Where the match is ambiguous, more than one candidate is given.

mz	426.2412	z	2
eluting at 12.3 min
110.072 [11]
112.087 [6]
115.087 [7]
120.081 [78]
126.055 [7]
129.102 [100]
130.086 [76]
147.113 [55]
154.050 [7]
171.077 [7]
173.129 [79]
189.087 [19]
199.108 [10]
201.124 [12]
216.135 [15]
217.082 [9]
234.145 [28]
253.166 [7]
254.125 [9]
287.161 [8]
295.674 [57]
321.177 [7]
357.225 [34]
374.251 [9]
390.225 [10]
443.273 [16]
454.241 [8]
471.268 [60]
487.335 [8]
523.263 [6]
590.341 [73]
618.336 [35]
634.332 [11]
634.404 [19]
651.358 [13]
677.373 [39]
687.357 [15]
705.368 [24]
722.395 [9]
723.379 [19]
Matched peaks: 112.087 [imm. R-NH3], 120.081 [imm. F], 129.102 [y1-H2O], 130.086 [y1-NH3], 147.113 [y1], 173.129 [a2], 201.124 [b2], 216.135 [y2-H2O], 234.145 [y2], 357.225 [b3], 443.273 [a4], 454.241 [b4-NH3], 471.268 [b4], 590.341 [a5], 618.336 [b5], 634.332 [y5-NH3], 651.358 [y5], 677.373 [a6], 687.357 [b6-H2O], 705.368 [b6]
Peptide matches:
  SLRNFSK (very high, 99%)
Mods: none
Molecular formula: C37H62N12O11
Mass error: +2.0 ppm
Intensity explained: 76%
Backbone bonds with an ion: 5 of 6
Measured neutral mass: 850.468 Da
Residues the ladder does not order: S1-L2

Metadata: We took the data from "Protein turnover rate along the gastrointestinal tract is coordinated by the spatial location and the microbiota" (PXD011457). Derived from Mus musculus. Sample conditions: fraction: SAX fraction pH 11. Peptides were produced with trypsin as the protease. MS/MS fragmentation: HCD.